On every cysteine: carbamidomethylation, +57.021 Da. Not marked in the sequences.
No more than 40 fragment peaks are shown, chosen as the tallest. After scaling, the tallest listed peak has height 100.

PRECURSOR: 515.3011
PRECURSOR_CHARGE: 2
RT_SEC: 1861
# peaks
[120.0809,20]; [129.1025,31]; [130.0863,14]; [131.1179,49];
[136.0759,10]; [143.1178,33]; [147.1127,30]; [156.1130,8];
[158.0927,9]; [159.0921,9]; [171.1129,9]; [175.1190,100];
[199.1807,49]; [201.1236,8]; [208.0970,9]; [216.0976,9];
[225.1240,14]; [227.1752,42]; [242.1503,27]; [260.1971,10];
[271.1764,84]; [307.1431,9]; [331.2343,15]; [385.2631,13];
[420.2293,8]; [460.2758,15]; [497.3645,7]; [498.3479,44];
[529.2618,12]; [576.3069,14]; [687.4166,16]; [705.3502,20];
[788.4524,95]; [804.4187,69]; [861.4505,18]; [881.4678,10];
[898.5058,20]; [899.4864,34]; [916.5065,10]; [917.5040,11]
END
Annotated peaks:
| m/z | ion |
|---|---|
| 129.1025 | y1-H2O |
| 130.0863 | y1-NH3 |
| 147.1127 | y1 |
| 225.1240 | b2-NH3 |
| 242.1503 | b2 |
| 260.1971 | y2 |
| 331.2343 | y3 |
| 460.2758 | y4 |
| 788.4524 | y7 |
| 898.5058 | y8-H2O |
| 899.4864 | y8-NH3 |
| 916.5065 | y8 |
| 917.5040 | y8 iso1 |
Match: LQTNIEALK, probability 99%
Theoretical neutral mass: 1028.5866 Da | Precursor mass error: +1.0 ppm | Intensity explained: 32% | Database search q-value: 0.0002 | From protein: Myoferlin (MYOF, Q9NZM1) | Residues: 667-675 | Observed mass: 1028.588 Da | Residues the ladder does not order: T3-I5

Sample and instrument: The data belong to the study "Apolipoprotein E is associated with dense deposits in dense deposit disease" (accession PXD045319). The biological source of the sample is Homo sapiens. Experimental condition: material: laser-microdissected glomeruli (FFPE kidney biopsy). The digestion used trypsin.